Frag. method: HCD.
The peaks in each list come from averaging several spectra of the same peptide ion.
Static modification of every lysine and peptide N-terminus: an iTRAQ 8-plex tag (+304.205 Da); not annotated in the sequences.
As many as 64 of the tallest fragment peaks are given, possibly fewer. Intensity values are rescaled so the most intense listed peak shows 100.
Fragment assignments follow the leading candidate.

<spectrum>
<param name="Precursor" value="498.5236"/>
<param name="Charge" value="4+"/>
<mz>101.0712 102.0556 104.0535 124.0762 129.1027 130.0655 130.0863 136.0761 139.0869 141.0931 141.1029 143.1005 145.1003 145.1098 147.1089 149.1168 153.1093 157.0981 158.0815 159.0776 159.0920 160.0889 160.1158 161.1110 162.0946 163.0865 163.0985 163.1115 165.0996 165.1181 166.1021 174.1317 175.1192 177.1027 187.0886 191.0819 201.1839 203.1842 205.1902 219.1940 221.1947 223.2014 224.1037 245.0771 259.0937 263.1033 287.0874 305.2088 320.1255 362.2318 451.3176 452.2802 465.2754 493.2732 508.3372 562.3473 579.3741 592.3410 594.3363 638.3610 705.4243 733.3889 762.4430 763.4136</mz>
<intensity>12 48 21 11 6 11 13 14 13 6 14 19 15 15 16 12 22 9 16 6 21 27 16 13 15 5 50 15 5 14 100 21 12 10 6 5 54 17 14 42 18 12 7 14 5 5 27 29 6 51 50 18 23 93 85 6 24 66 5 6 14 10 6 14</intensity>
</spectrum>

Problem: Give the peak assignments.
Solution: 451.3176 (y1) | 508.3372 (y2) | 579.3741 (y3) | 362.2318 (b1) | 493.2732 (b2) | 592.3410 (b3) | 705.4243 (b4) | 762.4430 (b5) | 562.3473 (y3-NH3) | 465.2754 (a2) | 320.1255 (int(GFD)) | 102.0556 (imm(E)) | 104.0535 (imm(M)) | 305.2088 (tag ion)

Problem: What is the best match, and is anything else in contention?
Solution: GMVIGTTGFDEAGK
P(correct): 0.99
Not ruled out: nothing close

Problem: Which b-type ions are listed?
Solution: b1, b2, b3, b4 and b5.

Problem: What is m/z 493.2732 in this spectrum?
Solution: The annotation at m/z 493.2732 is b2, which stands for the first 2 residues (GM), charge 1+.